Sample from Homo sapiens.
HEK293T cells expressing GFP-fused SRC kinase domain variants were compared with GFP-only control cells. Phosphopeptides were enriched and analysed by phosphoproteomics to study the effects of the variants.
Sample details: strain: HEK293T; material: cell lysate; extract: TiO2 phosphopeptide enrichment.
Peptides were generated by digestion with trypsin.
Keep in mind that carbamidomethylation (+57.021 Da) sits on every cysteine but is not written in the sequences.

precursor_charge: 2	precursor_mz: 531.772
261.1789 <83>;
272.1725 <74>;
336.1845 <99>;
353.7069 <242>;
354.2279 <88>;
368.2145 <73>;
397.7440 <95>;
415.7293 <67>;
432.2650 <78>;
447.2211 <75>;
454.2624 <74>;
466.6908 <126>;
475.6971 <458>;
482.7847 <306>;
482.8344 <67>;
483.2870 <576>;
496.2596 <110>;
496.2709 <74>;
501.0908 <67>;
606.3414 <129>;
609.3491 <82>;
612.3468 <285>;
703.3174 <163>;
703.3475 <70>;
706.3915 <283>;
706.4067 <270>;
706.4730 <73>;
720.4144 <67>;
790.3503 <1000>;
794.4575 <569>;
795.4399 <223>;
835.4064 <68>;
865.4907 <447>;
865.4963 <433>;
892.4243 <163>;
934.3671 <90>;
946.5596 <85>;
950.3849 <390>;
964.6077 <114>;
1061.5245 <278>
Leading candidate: VAS[Phospho]LTLHNK [0.95]
PTMs: phosphorylation on S3 | Chemical formula: C43H76N13O16P | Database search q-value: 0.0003 | Source protein: Ankycorbin (RAI14, Q9P0K7) | Taxon: Homo sapiens | Residues the ladder does not order: V1-A2, S3-L4, T5-K9
Peaks accounted for:
261.1789 <83> "?";
272.1725 <74> "?";
336.1845 <99> "?";
353.7069 <242> "?";
354.2279 <88> "?";
368.2145 <73> "?";
397.7440 <95> "?";
415.7293 <67> "?";
432.2650 <78> "?";
447.2211 <75> "?";
454.2624 <74> "b5-H3PO4";
466.6908 <126> "?";
475.6971 <458> "?";
482.7847 <306> "prec-H3PO4 2+";
482.8344 <67> "?";
483.2870 <576> "?";
496.2596 <110> "?";
496.2709 <74> "?";
501.0908 <67> "?";
606.3414 <129> "?";
609.3491 <82> "?";
612.3468 <285> "y5";
703.3174 <163> "?";
703.3475 <70> "?";
706.3915 <283> "?";
706.4067 <270> "?";
706.4730 <73> "?";
720.4144 <67> "?";
790.3503 <1000> "?";
794.4575 <569> "y7-H3PO4";
795.4399 <223> "?";
835.4064 <68> "?";
865.4907 <447> "y8-H3PO4";
865.4963 <433> "?";
892.4243 <163> "y7";
934.3671 <90> "?";
946.5596 <85> "?";
950.3849 <390> "?";
964.6077 <114> "?";
1061.5245 <278> "?"